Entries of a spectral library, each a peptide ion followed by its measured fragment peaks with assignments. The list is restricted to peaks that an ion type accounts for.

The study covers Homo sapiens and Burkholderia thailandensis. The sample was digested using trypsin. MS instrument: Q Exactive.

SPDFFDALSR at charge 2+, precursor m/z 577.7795
112.087;0.013 imm R-NH3
120.081;0.231 imm F
157.097;0.620 a2
158.092;0.022 y1-NH3
167.082;0.018 b2-H2O
175.119;0.138 y1
185.092;0.465 b2
201.124;0.016 internal LS
213.087;0.531 internal PD
235.108;0.221 internal DF-CO
245.124;0.060 y2-NH3
262.151;0.114 y2
263.103;0.099 internal DF
267.150;0.037 internal FF-CO
282.108;0.192 b3-H2O
295.144;0.015 internal FF
300.119;0.745 b3
334.139;0.037 internal FDA
354.688;0.011 y6²⁺
358.208;0.022 y3-NH3
360.155;0.128 internal PDF
375.235;0.104 y3
410.171;0.027 internal DFF
419.192;0.223 a4
429.177;0.041 b4-H2O
429.247;0.014 y4-NH3
446.272;0.565 y4
447.188;0.124 b4
481.209;0.013 internal FFDA
507.223;0.019 internal PDFF
534.261;0.362 y9²⁺
543.287;0.010 y5-H2O
544.271;0.021 y5-NH3
561.299;0.635 y5
566.260;0.035 a5
568.772;0.032 precursor-H2O²⁺
569.273;0.042 precursor-H2O²⁺ iso1
594.255;0.026 b5
622.251;0.027 internal PDFFD
690.355;0.025 y6-H2O
708.367;1.000 y6
837.426;0.014 y7-H2O
855.436;0.681 y7
952.457;0.033 y8-H2O
953.443;0.033 y8-NH3
970.464;0.811 y8
980.445;0.024 b9
1067.511;0.026 y9
1068.522;0.028 y9 iso1
Estimated confidence: 0.99

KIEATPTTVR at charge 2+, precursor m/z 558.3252
101.108;0.077 a1
158.093;0.015 y1-NH3
175.119;0.121 y1
214.191;0.038 a2
215.139;0.018 internal IE-CO
224.176;0.055 b2-H2O
225.159;0.046 b2-NH3
242.186;0.112 b2
243.134;0.035 internal IE
274.187;0.014 y2
287.171;0.020 y5²⁺
314.171;0.016 internal IEA
353.217;0.039 b3-H2O
354.203;0.019 b3-NH3
371.231;0.052 b3
414.271;0.014 a4
424.256;0.015 b4-H2O
425.242;0.012 b4-NH3
442.266;0.022 b4
515.321;0.019 a5
525.304;0.029 b5-H2O
526.291;0.012 b5-NH3
543.315;0.041 b5
549.322;0.053 precursor-H2O²⁺
549.816;0.143 precursor-NH3²⁺
555.328;0.016 y5-H2O
556.310;0.046 y5-NH3
573.336;0.332 y5
674.384;0.155 y6
727.404;0.017 y7-H2O
745.420;0.342 y7
856.456;0.076 y8-H2O
874.464;1.000 y8
969.539;0.015 y9-H2O
970.535;0.015 y9-H2O iso1
987.548;0.378 y9
Estimated confidence: 0.99

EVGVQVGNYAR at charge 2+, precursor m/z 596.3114
101.071;0.138 imm Q
102.055;0.102 a1
129.102;0.500 internal VG-CO
136.076;0.144 imm Y
157.097;0.112 internal VG
158.092;0.021 y1-NH3
175.119;0.147 y1
200.139;0.051 internal VQ-CO
201.123;0.671 a2
211.107;0.247 b2-H2O
228.134;0.101 internal VQ
229.117;0.137 b2
246.156;0.072 y2
268.130;0.132 b3-H2O
285.156;0.123 internal GVQ
286.140;0.190 b3
357.214;0.111 a4
367.197;0.243 b4-H2O
384.225;0.056 internal VGVQ
385.208;0.061 b4
404.208;0.022 y7²⁺
409.219;0.057 y3
495.256;0.061 b5-H2O
513.266;0.032 b5
523.263;0.072 y4
563.253;0.065 y5-NH3
580.284;0.958 y5
594.326;0.027 b6-H2O
662.324;0.025 y6-NH3
679.353;0.682 y6
790.388;0.223 y7-NH3
807.411;1.000 y7
906.486;0.072 y8
963.502;0.599 y9
Estimated confidence: 0.99

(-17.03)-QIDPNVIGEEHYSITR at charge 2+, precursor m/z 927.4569
110.072;0.037 imm H
112.087;0.010 imm R-NH3
158.092;0.011 y1-NH3
175.119;0.097 y1
184.108;0.077 internal PN-CO
197.129;0.034 a2
212.103;0.702 internal PN
213.087;0.068 internal DP
225.124;0.026 b2
259.140;0.018 y2-NH3
276.167;0.117 y2
311.171;0.286 internal PNV
327.130;0.129 internal DPN
340.151;0.039 b3
389.251;0.049 y3
424.255;0.067 internal PNVI
426.199;0.040 internal DPNV
437.207;0.043 b4
476.283;0.185 y4
523.253;0.084 a5
533.231;0.017 b5-H2O
534.224;0.019 b5-NH3
546.260;0.059 y9²⁺
551.247;0.358 b5
602.801;0.113 y10²⁺
622.317;0.163 y5-NH3
632.306;0.018 b6-H2O
633.294;0.019 b6-NH3
639.346;0.154 y5
650.314;0.711 b6
652.332;0.078 y11²⁺
709.357;0.021 y12²⁺
709.855;0.022 y12²⁺ iso1
746.370;0.021 b7-NH3
748.880;0.052 y13-H2O²⁺
749.376;0.066 y13-NH3²⁺
757.883;0.620 y13²⁺
763.400;0.040 b7
776.404;0.212 y6
815.396;0.034 y14²⁺
815.896;0.055 y14²⁺ iso1
887.429;0.015 y7-H2O
905.449;0.208 y7
918.446;0.036 precursor-H2O²⁺
918.950;0.092 precursor-NH3²⁺
1017.469;0.012 y8-NH3
1034.490;0.095 y8
1073.503;0.029 y9-H2O
1074.500;0.035 y9-H2O iso1
1091.512;1.000 y9
1186.582;0.025 y10-H2O
1187.573;0.031 y10-NH3
1204.597;0.657 y10
1215.575;0.064 b11
1303.664;0.070 y11
1378.620;0.029 b12
1417.700;0.027 y12
Estimated confidence: 0.99